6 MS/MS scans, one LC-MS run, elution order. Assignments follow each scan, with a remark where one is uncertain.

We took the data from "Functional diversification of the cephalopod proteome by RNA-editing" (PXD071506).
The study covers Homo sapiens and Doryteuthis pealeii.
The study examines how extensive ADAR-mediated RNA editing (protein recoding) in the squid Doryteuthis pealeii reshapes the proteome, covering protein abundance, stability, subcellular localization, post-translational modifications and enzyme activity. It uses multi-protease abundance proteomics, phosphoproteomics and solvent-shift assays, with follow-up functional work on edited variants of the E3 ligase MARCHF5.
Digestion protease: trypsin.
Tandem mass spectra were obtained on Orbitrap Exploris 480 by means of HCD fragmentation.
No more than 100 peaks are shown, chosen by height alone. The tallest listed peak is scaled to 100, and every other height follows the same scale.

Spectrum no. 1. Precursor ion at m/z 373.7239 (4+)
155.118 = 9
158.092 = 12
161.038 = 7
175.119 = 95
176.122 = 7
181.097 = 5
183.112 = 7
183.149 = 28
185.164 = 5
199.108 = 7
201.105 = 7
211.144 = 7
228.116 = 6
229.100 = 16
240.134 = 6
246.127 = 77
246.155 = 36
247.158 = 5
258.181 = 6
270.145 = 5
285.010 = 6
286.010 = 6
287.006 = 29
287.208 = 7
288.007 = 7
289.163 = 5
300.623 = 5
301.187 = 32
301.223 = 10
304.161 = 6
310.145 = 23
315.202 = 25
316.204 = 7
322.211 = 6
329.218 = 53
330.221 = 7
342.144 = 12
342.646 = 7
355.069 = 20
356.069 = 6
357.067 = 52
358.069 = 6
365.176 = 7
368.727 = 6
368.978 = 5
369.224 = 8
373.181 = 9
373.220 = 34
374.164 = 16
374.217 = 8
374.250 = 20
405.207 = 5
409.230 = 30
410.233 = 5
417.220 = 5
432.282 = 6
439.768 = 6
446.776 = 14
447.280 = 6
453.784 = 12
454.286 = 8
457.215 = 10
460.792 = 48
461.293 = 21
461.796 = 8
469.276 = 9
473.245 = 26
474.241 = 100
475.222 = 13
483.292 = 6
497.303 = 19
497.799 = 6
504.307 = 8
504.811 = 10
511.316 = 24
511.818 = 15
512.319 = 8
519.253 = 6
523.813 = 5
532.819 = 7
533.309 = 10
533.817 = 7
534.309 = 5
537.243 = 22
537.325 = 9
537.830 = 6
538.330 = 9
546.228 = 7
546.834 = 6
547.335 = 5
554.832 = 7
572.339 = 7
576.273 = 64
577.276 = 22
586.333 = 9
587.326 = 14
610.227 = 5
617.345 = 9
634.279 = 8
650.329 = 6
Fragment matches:
* 158.092 = y1-NH3
* 175.119 = y1
* 176.122 = y1 M+1
* 199.108 = b2-NH3
* 270.145 = b3-NH3
* 369.224 = p-H2O++++
* 409.230 = y3
* 410.233 = y3 M+1
* 432.282 = y7++
* 460.792 = y8++
* 461.293 = y8++ M+1
* 461.796 = y8++ M+2
* 469.276 = b10-H2O++
* 511.316 = y9++
* 511.818 = y9++ M+1
* 512.319 = y9++ M+2
* 537.325 = y4
* 554.832 = y10++
Leading candidate: KSAPSTGGVK(me3)KPHR
Certainty: moderate, 80%
Alternatives: KSAPSTGGVKK(me3)PHR (very weak, 5%)
The fragments leave the site open.

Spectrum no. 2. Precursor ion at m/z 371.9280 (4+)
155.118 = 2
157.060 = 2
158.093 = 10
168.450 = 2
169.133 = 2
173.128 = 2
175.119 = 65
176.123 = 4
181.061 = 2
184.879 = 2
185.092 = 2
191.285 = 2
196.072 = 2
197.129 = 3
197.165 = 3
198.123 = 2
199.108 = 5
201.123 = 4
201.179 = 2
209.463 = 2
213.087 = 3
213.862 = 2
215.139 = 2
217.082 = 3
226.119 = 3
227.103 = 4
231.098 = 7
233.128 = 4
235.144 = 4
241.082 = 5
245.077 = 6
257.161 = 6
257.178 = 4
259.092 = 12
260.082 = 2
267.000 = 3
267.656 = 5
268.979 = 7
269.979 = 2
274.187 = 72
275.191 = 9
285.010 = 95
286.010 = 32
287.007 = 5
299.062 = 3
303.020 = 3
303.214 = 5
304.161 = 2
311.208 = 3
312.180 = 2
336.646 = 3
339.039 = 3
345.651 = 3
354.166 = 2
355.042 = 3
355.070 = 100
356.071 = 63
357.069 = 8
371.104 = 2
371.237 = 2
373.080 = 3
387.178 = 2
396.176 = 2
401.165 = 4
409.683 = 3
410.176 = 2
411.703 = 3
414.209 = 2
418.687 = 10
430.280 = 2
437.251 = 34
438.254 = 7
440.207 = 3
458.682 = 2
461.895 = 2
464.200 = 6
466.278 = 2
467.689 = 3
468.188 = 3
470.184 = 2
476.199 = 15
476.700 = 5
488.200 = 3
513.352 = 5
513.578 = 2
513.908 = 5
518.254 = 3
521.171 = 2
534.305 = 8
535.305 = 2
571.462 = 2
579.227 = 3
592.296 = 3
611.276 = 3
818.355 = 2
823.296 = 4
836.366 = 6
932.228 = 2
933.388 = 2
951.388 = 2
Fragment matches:
* 158.093 = y1-NH3
* 175.119 = y1
* 176.123 = y1 M+1
* 257.161 = y2-NH3
* 267.656 = y4++
* 274.187 = y2
* 275.191 = y2 M+1
* 345.651 = b5-NH3++
* 354.166 = b5++
* 409.683 = b6-H2O++
* 410.176 = b6-NH3++
* 418.687 = b6++
* 437.251 = y3
* 438.254 = y3 M+1
* 464.200 = b3
* 467.689 = b7-NH3++
* 468.188 = b7-NH3++ M+1
* 476.199 = b7++
* 476.700 = b7++ M+1
* 488.200 = internal KDED
* 534.305 = y4
* 535.305 = y4 M+1
* 579.227 = internal C(cys)LKD
* 592.296 = b4
* 818.355 = b6-H2O
* 836.366 = b6
* 933.388 = b7-H2O
* 951.388 = b7
Leading candidate: KC(cys)LKDEDPYVR
Certainty: strong, 85%

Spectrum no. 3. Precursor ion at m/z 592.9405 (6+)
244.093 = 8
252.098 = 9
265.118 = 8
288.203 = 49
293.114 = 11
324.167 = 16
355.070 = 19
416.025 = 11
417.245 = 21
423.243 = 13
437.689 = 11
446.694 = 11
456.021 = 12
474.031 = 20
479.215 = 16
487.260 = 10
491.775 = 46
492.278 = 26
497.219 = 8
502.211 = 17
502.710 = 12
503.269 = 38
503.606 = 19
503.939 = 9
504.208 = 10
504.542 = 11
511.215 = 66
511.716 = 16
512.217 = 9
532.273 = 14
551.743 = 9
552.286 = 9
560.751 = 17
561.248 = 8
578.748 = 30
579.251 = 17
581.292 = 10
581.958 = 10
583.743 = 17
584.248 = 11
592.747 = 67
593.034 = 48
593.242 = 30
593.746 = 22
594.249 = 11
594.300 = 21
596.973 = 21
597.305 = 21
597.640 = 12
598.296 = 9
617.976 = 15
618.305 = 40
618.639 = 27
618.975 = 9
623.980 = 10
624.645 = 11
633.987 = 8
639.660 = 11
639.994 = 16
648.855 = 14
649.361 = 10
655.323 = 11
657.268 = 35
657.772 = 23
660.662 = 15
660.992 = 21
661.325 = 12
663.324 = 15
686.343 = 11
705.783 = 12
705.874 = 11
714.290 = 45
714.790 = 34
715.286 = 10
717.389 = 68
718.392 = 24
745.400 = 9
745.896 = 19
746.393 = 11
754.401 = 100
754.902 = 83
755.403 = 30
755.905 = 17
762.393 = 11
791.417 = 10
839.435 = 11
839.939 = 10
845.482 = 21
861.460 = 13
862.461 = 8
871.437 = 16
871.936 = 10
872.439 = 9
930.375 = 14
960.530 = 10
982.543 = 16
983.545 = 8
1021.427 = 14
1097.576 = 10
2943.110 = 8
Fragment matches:
* 288.203 = y2
* 417.245 = y3
* 437.689 = y6++
* 502.211 = y7-H2O++
* 502.710 = y7-H2O++ M+1
* 511.215 = y7++
* 511.716 = y7++ M+1
* 512.217 = y7++ M+2
* 532.273 = y4
* 1021.427 = y7
Leading candidate: M(ox)YPLKPSWWFC(cam)AFPY(ph)SFLIFVY(ph)DEIR selected as M+1
Certainty: very weak, 20%
Alternatives: M(ox)YPLKPS(ph)WWFC(cam)AFPYSFLIFVY(ph)DEIR selected as M+1 (very weak, 10%); M(ox)Y(ph)PLKPSWWFC(cam)AFPYSFLIFVY(ph)DEIR selected as M+1 (very weak, 5%)
The fragments leave the site open.

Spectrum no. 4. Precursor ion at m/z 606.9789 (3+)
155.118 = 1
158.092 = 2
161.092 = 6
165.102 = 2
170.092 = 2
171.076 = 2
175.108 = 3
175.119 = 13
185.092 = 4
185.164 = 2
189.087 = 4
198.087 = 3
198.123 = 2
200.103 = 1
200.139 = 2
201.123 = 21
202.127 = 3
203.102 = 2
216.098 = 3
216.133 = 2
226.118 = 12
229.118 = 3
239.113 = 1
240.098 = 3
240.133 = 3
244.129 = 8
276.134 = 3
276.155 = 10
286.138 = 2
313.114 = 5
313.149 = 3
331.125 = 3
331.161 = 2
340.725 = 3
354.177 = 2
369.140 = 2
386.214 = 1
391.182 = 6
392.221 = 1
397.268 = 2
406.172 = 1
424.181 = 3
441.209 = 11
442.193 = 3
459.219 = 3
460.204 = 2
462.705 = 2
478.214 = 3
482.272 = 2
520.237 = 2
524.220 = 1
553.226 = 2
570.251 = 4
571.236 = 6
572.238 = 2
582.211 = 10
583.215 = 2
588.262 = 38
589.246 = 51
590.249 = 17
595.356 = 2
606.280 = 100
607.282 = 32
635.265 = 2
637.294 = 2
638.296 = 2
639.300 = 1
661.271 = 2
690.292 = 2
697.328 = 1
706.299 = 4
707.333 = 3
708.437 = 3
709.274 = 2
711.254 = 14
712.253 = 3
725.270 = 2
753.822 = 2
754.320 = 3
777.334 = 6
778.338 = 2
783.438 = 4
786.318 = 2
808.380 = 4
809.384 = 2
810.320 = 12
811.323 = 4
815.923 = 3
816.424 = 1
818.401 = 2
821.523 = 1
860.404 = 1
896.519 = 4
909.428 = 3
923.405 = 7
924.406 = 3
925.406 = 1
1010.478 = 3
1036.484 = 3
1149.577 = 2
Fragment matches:
* 158.092 = y1-NH3
* 161.092 = a2
* 171.076 = b2-H2O
* 175.119 = y1
* 189.087 = b2
* 286.138 = b3
* 313.149 = internal SPQ
* 354.177 = internal PQQ
* 392.221 = b7++
* 441.209 = internal SPQQ
* 482.272 = internal PQQK
* 582.211 = y4
* 583.215 = y4 M+1
* 595.356 = internal PQQKL
* 708.437 = internal PQQKLI
* 711.254 = y5
* 712.253 = y5 M+1
* 783.438 = b7
* 810.320 = y6
* 811.323 = y6 M+1
* 815.923 = y13++
* 816.424 = y13++ M+1
* 896.519 = b8
* 923.405 = y7
* 924.406 = y7 M+1
* 925.406 = y7 M+2
* 1036.484 = y8
* 1149.577 = y9
Leading candidate: TSPQQKLIIVEGC(cys)QR
Certainty: strong, 85%

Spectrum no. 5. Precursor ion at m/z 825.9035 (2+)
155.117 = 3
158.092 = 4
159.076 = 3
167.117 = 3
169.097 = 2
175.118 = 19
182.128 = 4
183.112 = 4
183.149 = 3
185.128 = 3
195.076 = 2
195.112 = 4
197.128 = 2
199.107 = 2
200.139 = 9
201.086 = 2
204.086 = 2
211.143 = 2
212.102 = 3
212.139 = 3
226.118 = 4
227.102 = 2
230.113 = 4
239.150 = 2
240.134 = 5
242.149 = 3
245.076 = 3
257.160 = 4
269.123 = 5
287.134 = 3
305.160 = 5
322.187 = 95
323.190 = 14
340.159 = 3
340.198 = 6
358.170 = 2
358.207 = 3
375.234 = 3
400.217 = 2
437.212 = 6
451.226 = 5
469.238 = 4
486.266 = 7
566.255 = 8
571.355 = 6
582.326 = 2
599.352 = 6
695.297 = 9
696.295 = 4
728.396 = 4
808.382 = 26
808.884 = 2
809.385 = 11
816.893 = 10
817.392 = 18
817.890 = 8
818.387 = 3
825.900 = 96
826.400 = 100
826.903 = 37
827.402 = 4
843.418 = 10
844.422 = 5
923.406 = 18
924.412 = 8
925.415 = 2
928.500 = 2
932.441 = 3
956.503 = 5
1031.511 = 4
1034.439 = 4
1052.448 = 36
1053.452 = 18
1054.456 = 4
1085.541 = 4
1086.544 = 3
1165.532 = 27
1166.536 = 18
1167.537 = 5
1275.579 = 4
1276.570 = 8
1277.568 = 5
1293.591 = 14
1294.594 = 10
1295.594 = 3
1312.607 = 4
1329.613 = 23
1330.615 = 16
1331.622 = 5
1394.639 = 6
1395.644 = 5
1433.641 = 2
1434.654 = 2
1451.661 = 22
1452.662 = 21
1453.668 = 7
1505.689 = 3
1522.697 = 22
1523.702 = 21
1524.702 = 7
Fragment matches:
* 158.092 = y1-NH3
* 159.076 = internal GT
* 175.118 = y1
* 182.128 = b2-H2O
* 183.112 = b2-NH3
* 200.139 = b2
* 212.102 = internal TQ-H2O
* 230.113 = internal TQ
* 239.150 = b3-H2O
* 240.134 = b3-NH3
* 242.149 = internal QI
* 245.076 = internal EN(deam)
* 257.160 = b3
* 269.123 = internal GTQ-H2O
* 287.134 = internal GTQ
* 305.160 = y2-NH3
* 322.187 = y2
* 323.190 = y2 M+1
* 340.198 = b4-H2O
* 358.170 = internal AGTQ
* 358.207 = b4
* 400.217 = internal GTQI
* 437.212 = y3
* 469.238 = b5-NH3
* 486.266 = b5
* 566.255 = y4
* 571.355 = a6
* 582.326 = b6-NH3
* 599.352 = b6
* 695.297 = y5
* 696.295 = y5 M+1
* 728.396 = b7
* 808.382 = y6
* 809.385 = y6 M+1
* 816.893 = p-H2O++
* 817.392 = p-NH3++
* 817.890 = p-NH3++ M+1
* 818.387 = p-NH3++ M+2
* 825.900 = p++
* 826.400 = p++ M+1
* 826.903 = p++ M+2
* 827.402 = p++ M+3
* 843.418 = b8
* 844.422 = b8 M+1
* 923.406 = y7
* 924.412 = y7 M+1
* 925.415 = y7 M+2
* 956.503 = b9
* 1034.439 = y8-H2O
* 1052.448 = y8
* 1053.452 = y8 M+1
* 1054.456 = y8 M+2
* 1085.541 = b10
* 1086.544 = b10 M+1
* 1165.532 = y9
* 1166.536 = y9 M+1
* 1167.537 = y9 M+2
* 1275.579 = y10-H2O
* 1276.570 = y10-NH3
* 1277.568 = y10-NH3 M+1
* 1293.591 = y10
* 1294.594 = y10 M+1
* 1295.594 = y10 M+2
* 1329.613 = b12
* 1330.615 = b12 M+1
* 1331.622 = b12 M+2
* 1394.639 = y11
* 1395.644 = y11 M+1
* 1433.641 = y12-H2O
* 1434.654 = y12-H2O M+1
* 1451.661 = y12
* 1452.662 = y12 M+1
* 1453.668 = y12 M+2
* 1522.697 = y13
* 1523.702 = y13 M+1
* 1524.702 = y13 M+2
Leading candidate: KAGTQIEN(deam)IEEDFR
Certainty: very strong, 99%

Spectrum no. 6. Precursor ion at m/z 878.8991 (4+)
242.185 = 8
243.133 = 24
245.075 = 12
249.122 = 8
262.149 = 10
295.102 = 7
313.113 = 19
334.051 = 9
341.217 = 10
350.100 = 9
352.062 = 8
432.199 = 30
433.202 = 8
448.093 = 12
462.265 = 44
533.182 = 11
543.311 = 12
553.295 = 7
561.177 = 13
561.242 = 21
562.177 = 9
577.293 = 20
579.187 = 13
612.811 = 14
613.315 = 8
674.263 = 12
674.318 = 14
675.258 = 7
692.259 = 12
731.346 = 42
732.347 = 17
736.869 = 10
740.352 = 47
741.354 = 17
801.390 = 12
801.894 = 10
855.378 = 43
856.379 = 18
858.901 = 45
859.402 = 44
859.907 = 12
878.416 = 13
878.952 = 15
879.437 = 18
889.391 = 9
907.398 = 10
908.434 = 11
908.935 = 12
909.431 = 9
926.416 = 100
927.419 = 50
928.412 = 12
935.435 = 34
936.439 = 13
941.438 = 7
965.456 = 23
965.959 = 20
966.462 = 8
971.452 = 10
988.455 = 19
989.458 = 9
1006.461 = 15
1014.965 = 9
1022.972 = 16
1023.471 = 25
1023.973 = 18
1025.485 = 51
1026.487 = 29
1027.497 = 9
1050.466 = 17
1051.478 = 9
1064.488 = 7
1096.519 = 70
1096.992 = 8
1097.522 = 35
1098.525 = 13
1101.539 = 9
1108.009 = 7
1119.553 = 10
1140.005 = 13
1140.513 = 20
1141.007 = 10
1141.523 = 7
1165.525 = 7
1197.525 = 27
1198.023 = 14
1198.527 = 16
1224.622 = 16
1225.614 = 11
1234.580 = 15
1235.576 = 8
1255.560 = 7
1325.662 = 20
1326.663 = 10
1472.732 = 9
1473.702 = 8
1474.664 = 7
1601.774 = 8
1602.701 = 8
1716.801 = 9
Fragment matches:
* 242.185 = internal LK
* 245.075 = internal DE
* 249.122 = internal FT
* 262.149 = y2
* 334.051 = b2-H2O
* 341.217 = internal NLL
* 350.100 = internal DSM(ox)
* 352.062 = b2
* 448.093 = b3-H2O
* 462.265 = y4
* 561.177 = b4-H2O
* 562.177 = b4-H2O M+1
* 577.293 = y5
* 579.187 = b4
* 612.811 = y11++
* 613.315 = y11++ M+1
* 674.263 = b5-H2O
* 736.869 = y13++
* 740.352 = y6
* 741.354 = y6 M+1
* 801.390 = y14++
* 801.894 = y14++ M+1
* 855.378 = y7
* 856.379 = y7 M+1
* 858.901 = y15++
* 859.402 = y15++ M+1
* 859.907 = y15++ M+2
* 889.391 = b7-H2O
* 907.398 = b7
* 908.434 = y16++
* 908.935 = y16++ M+1
* 909.431 = y16++ M+2
* 926.416 = y8
* 927.419 = y8 M+1
* 965.456 = y17++
* 965.959 = y17++ M+1
* 966.462 = y17++ M+2
* 988.455 = b8-H2O
* 989.458 = b8-H2O M+1
* 1006.461 = b8
* 1022.972 = y18++
* 1023.471 = y18++ M+1
* 1023.973 = y18++ M+2
* 1025.485 = y9
* 1026.487 = y9 M+1
* 1027.497 = y9 M+2
* 1096.519 = y10
* 1097.522 = y10 M+1
* 1098.525 = y10 M+2
* 1101.539 = b9-H2O
* 1108.009 = y20-CH4SO++
* 1119.553 = b9
* 1140.005 = y20++
* 1140.513 = y20++ M+1
* 1141.007 = y20++ M+2
* 1165.525 = y21-CH4SO++
* 1197.525 = y21++
* 1198.023 = y21++ M+1
* 1198.527 = y21++ M+2
* 1224.622 = y11
* 1234.580 = b10
* 1235.576 = b10 M+1
* 1325.662 = y12
* 1326.663 = y12 M+1
* 1472.732 = y13
* 1601.774 = y14
* 1716.801 = y15
Leading candidate: EC(cys)NLLKSVLDSM(ox)DNVDEFTKAVADYDSISR
Certainty: strong, 90%